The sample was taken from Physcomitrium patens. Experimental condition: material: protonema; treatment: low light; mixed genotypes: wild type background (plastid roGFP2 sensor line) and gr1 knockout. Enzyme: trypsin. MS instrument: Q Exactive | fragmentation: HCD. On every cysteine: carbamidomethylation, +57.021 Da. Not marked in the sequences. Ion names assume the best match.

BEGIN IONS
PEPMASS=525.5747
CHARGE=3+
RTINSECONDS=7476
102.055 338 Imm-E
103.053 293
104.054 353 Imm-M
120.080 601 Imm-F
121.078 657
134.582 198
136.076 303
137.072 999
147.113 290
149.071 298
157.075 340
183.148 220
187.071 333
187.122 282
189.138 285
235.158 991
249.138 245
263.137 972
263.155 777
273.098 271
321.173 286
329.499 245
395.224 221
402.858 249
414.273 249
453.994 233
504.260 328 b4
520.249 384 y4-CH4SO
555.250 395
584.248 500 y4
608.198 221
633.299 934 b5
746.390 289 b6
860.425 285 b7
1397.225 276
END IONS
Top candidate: ARFEELNMDM(+15.99)FR
ID confidence: high, 85%
Alternatives: anything else - very low, 15%
Elemental formula: C67H103N19O21S2 | Mass error: +0.3 ppm | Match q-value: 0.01 | Residues the ladder does not order: A1-E4, D9-R12